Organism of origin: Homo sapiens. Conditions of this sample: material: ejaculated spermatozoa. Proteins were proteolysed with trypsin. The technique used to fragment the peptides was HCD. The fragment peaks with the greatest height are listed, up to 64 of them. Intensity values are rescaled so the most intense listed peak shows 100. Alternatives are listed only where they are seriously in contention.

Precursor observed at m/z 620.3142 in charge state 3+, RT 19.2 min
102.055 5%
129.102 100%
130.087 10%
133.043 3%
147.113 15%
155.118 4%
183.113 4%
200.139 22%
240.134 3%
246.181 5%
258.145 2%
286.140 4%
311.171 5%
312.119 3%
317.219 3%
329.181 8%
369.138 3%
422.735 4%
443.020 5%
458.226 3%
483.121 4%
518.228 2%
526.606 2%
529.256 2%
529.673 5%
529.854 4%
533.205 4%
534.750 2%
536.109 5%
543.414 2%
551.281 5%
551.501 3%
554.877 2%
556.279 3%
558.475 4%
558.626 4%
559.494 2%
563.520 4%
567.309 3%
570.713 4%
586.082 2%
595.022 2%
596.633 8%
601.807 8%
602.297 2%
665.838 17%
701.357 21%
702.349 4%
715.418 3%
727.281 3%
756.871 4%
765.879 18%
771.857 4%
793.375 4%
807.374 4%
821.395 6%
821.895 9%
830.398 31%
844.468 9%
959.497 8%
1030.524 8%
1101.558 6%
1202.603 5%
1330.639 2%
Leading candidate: AKEEAGATAADEGRGQAVK
Reliability: 99%
Modifications: none | Elemental formula: C75H127N25O30 | Calculated mass: 1857.9181 Da | Protein's organism: Homo sapiens | Observed mass: 1857.921 Da | Order not shown by the fragments: G6-A7, G13-Q16
Labelled peaks:
129.102 → y1-H2O
830.398 → y17 2+
200.139 → b2
701.357 → y15 2+
765.879 → y16 2+
665.838 → y14 2+
147.113 → y1
130.087 → y1-NH3
821.895 → y17-NH3 2+
844.468 → y8
596.633 → y18 3+
601.807 → y12 2+
1030.524 → y10
959.497 → y9
329.181 → b3
1101.558 → y11
821.395 → y17-H2O 2+
551.281 → y11 2+
1202.603 → y12
311.171 → b3-H2O
102.055 → immonium E
246.181 → y2
422.735 → y8 2+
183.113 → b2-NH3
756.871 → y16-H2O 2+
807.374 → b17 2+
771.857 → b16 2+
240.134 → KE-H2O internal
458.226 → b4
317.219 → y3
715.418 → y7
258.145 → KE internal
529.256 → b5